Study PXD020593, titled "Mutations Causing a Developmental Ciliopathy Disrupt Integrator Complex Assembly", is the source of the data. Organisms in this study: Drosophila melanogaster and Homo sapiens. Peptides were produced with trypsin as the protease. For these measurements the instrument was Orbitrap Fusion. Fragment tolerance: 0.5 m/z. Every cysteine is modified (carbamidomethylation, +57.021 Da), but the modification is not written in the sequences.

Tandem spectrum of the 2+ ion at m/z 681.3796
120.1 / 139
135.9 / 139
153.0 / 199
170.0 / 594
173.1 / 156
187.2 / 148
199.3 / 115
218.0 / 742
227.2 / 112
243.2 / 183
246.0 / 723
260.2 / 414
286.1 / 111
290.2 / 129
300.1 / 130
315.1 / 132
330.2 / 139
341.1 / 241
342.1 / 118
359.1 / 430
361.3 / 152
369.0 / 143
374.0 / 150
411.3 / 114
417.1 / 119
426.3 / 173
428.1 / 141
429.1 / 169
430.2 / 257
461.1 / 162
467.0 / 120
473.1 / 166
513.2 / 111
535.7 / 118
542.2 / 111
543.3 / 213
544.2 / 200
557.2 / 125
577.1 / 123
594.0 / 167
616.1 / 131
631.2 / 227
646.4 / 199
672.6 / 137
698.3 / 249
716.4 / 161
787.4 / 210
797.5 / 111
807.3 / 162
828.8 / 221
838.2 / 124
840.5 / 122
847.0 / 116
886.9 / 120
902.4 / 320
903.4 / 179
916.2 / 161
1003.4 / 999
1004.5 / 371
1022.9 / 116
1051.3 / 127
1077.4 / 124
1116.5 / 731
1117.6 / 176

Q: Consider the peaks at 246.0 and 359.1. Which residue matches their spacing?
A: The interval measures 113.1 and matches leucine or isoleucine (L/I), residue mass 113.1.

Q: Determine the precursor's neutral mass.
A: From (m/z − 1.00728) × 2 we get 1360.745 Da.

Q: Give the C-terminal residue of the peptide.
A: Lysine (K)

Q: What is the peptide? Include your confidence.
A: NMLTDMILGLLK, firm, 99%

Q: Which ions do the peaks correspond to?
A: y2 260.2; y4 430.2; y5 543.3; y7 787.4; y8 902.4; y9 1003.4; y10 1116.5; b2 246.0; b3 359.1; y2-NH3 243.2; b3-H2O 341.1; b5-H2O 557.2; a2 218.0; parent-H2O(2+) 672.6; y8 13C 903.4; y9 13C 1004.5; y10 13C 1117.6

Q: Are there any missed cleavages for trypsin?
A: Missed cleavages: none.

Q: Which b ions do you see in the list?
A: b2 and b3.

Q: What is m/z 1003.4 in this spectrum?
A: The peak at m/z 1003.4 is y9: the last 9 residues (TDMILGLLK), charge 1+.